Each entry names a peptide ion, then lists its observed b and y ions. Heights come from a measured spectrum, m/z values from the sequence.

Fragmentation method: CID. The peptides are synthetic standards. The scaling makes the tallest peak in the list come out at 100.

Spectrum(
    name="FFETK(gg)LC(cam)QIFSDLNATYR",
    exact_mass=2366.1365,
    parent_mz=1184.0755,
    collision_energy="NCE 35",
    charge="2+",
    moz=[338.1823, 424.1867, 439.2299, 510.2671, 525.2344, 600.3064, 624.3100, 714.8527, 737.3940, 758.3687, 767.3723, 852.4210, 880.4564, 921.9620, 939.4531, 964.9642, 972.4858, 1037.0071, 1040.4869, 1086.5215, 1110.5414, 1168.5455, 1199.6055, 1281.6296, 1327.6641, 1428.6980, 1487.6947, 1515.7301, 1600.7788, 1630.7570, 1743.8411, 1842.9167, 1857.8840, 1928.9211],
    h=[4, 3, 21, 19, 3, 2, 24, 2, 45, 3, 14, 28, 25, 2, 70, 5, 4, 12, 14, 100, 3, 8, 27, 37, 21, 17, 43, 6, 31, 9, 5, 3, 2, 3],
    ann=["y2", "b3", "y3", "y4", "b4", "y10(2+)", "y5", "b10(2+)", "y6", "b11(2+)", "b5", "y7", "b6", "y14(2+)", "y8", "b15(2+)", "y15(2+)", "y16(2+)", "b7", "y9", "y17(2+)", "b8", "y10", "b9", "y11", "b10", "y12", "b11", "y13", "b12", "b13", "y14", "b14", "b15"]
)

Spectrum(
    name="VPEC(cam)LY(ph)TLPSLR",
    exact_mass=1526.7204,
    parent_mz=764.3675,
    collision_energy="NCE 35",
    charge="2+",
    moz=[288.2030, 326.1711, 375.2350, 472.2878, 486.2017, 521.7703, 585.3719, 599.2858, 601.7856, 666.3069, 686.4196, 714.8333, 842.3154, 929.4492, 943.3631, 1042.5333, 1056.4471, 1202.5640, 1331.6066, 1353.6160],
    h=[1, 3, 3, 63, 2, 1, 10, 3, 9, 4, 15, 100, 7, 25, 3, 14, 16, 7, 5, 1],
    ann=["y2", "b3", "y3", "y4", "b4", "y8(2+)", "y5", "b5", "y9(2+)", "y10(2+)", "y6", "y11(2+)", "b6", "y7", "b7", "y8", "b8", "y9", "y10", "b11"]
)

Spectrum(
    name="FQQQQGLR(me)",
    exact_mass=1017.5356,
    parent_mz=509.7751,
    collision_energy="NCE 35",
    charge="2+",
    moz=[189.1346, 276.1343, 302.2187, 359.2401, 372.2116, 404.1928, 436.2408, 487.2987, 532.2514, 615.3573, 660.3100, 717.3315, 743.4158, 830.4155],
    h=[8, 47, 4, 26, 9, 11, 8, 20, 7, 29, 8, 1, 100, 7],
    ann=["y1", "b2", "y2", "y3", "y6(2+)", "b3", "y7(2+)", "y4", "b4", "y5", "b5", "b6", "y6", "b7"]
)

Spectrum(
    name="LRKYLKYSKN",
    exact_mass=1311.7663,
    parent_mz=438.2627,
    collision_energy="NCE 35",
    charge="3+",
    moz=[133.0608, 199.6473, 261.1557, 270.1924, 281.1790, 320.1767, 337.7210, 348.1878, 376.7187, 398.2874, 401.7685, 458.2504, 483.3002, 511.2511, 522.2979, 526.8162, 561.3508, 590.8637, 600.3484, 639.3461, 674.4348, 802.5298, 965.5931],
    h=[8, 2, 5, 3, 3, 6, 12, 9, 5, 14, 100, 3, 12, 41, 6, 19, 11, 83, 62, 9, 30, 6, 3],
    ann=["y1", "b3(2+)", "y2", "b2", "b4(2+)", "y5(2+)", "b5(2+)", "y3", "y6(2+)", "b3", "b6(2+)", "y7(2+)", "b7(2+)", "y4", "y8(2+)", "b8(2+)", "b4", "b9(2+)", "y9(2+)", "y5", "b5", "b6", "b7"]
)

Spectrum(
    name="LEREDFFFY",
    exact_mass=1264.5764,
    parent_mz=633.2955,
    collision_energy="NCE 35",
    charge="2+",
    moz=[182.0812, 243.1339, 329.1496, 399.2350, 469.2243, 476.2180, 512.2322, 542.7585, 623.2864, 643.3046, 790.3730, 867.3560, 937.4414, 1023.4570, 1084.5098],
    h=[7, 2, 56, 7, 11, 10, 1, 91, 7, 8, 27, 2, 100, 4, 68],
    ann=["y1", "b2", "y2", "b3", "b7(2+)", "y3", "y7(2+)", "b8(2+)", "y4", "b5", "b6", "y6", "b7", "y7", "b8"]
)

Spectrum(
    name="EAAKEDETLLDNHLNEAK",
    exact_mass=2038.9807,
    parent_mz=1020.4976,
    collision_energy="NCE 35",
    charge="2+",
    moz=[347.1925, 400.2191, 461.2354, 494.2351, 529.2617, 574.3195, 608.2906, 644.2886, 698.8570, 711.3784, 733.8416, 756.3704, 773.3312, 790.3835, 820.8917, 825.4213, 847.4050, 874.3788, 884.9392, 911.9263, 920.4578, 940.4483, 947.4449, 955.9763, 987.4630, 1053.5323, 1100.5470, 1166.6165, 1215.5740, 1267.6641, 1329.6168, 1396.7067, 1466.6758, 1511.7336, 1579.7599, 1640.7762, 1693.8027, 1822.8453],
    h=[3, 3, 15, 2, 6, 14, 5, 17, 3, 18, 3, 3, 14, 5, 6, 100, 9, 9, 27, 27, 29, 62, 55, 30, 15, 58, 20, 30, 52, 39, 6, 36, 11, 27, 17, 20, 6, 3],
    ann=["y3", "b4", "y4", "b9(2+)", "b5", "y5", "b11(2+)", "b6", "y12(2+)", "y6", "b13(2+)", "y13(2+)", "b7", "b14(2+)", "y14(2+)", "y7", "b15(2+)", "b8", "y15(2+)", "b16(2+)", "y16(2+)", "y8", "b17(2+)", "y17(2+)", "b9", "y9", "b10", "y10", "b11", "y11", "b12", "y12", "b13", "y13", "b14", "y14", "b15", "b16"]
)

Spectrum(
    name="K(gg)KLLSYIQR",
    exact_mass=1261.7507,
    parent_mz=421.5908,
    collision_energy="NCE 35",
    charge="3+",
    moz=[175.1190, 208.6344, 242.6657, 290.1661, 299.2078, 303.1775, 333.6821, 342.7238, 371.2401, 390.2242, 416.2616, 480.7975, 484.3242, 510.8137, 544.8268, 579.3250, 597.4083, 666.3569, 684.4403, 779.4410, 847.5036],
    h=[16, 17, 2, 32, 27, 90, 51, 17, 8, 9, 100, 26, 13, 35, 6, 53, 38, 52, 18, 1, 10],
    ann=["y1", "y3(2+)", "b3(2+)", "y4(2+)", "b4(2+)", "y2", "y5(2+)", "b5(2+)", "b2", "y6(2+)", "y3", "b7(2+)", "b3", "y8(2+)", "b8(2+)", "y4", "b4", "y5", "b5", "y6", "b6"]
)